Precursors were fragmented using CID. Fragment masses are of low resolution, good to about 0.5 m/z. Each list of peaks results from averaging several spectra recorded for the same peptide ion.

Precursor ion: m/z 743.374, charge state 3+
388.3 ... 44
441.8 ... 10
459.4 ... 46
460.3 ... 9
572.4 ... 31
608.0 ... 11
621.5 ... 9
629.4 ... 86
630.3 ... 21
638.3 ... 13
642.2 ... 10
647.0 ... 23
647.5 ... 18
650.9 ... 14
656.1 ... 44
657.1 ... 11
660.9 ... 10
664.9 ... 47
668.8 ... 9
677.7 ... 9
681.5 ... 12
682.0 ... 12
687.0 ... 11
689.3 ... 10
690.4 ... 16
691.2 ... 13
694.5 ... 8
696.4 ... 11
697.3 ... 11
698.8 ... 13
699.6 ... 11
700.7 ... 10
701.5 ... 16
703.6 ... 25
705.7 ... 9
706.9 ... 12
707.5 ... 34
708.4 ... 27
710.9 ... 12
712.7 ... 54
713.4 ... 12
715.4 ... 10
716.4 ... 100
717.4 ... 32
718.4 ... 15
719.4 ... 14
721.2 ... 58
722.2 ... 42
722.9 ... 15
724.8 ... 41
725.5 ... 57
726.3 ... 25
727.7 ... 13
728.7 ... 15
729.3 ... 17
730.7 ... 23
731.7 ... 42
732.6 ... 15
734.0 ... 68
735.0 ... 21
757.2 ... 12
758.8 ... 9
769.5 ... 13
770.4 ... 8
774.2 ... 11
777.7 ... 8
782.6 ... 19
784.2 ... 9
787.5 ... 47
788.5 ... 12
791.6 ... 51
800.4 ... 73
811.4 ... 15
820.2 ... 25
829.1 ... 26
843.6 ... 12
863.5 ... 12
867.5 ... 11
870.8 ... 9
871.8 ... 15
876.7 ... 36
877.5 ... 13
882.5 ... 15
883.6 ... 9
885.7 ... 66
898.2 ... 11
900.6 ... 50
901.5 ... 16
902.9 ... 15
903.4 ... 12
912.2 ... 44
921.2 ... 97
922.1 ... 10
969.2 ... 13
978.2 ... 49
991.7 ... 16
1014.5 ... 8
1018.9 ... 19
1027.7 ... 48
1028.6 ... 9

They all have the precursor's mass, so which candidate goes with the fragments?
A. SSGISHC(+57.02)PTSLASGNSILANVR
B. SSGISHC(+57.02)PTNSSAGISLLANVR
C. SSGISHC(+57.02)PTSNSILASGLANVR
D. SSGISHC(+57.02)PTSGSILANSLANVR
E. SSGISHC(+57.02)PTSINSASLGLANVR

C. Matching b and y ions: 14 for A, 13 for B, 21 for C, 14 for D and 19 for E.

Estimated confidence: near certain, 99%
Assigned peaks:
m/z 388.3: y3
m/z 459.4: y4
m/z 460.3: y4 M+1
m/z 572.4: y5
m/z 608.0: y12 2+
m/z 629.4: y6
m/z 630.3: y6 M+1
m/z 664.9: b13 2+
m/z 716.4: y7
m/z 717.4: y7 M+1
m/z 729.3: b7
m/z 769.5: y8-H2O
m/z 770.4: y8-H2O M+1
m/z 787.5: y8
m/z 788.5: y8 M+1
m/z 800.4: b16 2+
m/z 829.1: b17 2+
m/z 885.7: b18 2+
m/z 900.6: y9
m/z 901.5: y9 M+1
m/z 921.2: b19 2+
m/z 978.2: b20 2+
m/z 1014.5: b10
m/z 1027.7: y20 2+ or b21 2+